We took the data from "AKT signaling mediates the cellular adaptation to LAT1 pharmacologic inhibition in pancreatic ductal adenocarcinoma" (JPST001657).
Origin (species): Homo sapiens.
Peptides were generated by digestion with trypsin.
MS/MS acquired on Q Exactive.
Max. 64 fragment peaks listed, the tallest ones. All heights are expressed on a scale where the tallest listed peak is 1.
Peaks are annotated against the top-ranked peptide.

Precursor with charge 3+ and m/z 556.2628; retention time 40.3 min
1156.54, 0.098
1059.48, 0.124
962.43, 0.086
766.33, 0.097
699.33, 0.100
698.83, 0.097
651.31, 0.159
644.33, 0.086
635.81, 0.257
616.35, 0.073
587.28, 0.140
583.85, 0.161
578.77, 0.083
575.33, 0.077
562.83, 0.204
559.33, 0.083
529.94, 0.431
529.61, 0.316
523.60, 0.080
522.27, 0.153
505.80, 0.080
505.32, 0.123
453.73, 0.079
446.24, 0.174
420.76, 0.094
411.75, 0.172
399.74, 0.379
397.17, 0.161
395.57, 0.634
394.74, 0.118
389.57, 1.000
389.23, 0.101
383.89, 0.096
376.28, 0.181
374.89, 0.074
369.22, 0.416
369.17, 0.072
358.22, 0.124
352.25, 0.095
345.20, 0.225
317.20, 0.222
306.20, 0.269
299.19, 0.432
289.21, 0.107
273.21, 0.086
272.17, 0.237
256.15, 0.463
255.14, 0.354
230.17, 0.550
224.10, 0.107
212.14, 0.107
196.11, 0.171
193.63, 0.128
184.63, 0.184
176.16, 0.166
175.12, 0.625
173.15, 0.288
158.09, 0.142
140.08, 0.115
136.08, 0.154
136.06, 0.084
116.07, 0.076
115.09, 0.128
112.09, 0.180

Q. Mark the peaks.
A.
- 175.12: y1 +R
- 272.17: y2 +P
- 522.27: y4 +SY
- 651.31: y5 +E
- 766.33: y6 +D
- 587.28: y10^2
- 635.81: y11^2 +P
- 397.17: b1 +[TMT6plex]-S[Phospho]
- 158.09: y1-NH3
- 255.14: y2-NH3
- 962.43: y8-NH3
- 1059.48: y9-NH3
- 1156.54: y10-NH3
- 578.77: y10-NH3^2
- 369.17: a1
- 523.60: precursor-H3PO4^3
- 112.09: R-NH3 immonium
- 136.08: Y immonium
- 230.17: whole tag

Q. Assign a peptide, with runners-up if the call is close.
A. [TMT6plex]-S[Phospho]PPPGRDESYPR (firm, 99%)

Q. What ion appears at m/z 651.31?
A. m/z 651.31 is labelled y5, which refers to the last 5 residues (ESYPR), charge 1+.

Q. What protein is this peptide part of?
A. Regulation of nuclear pre-mRNA domain-containing protein 2 (RPRD2, Q5VT52), residues 769 to 780.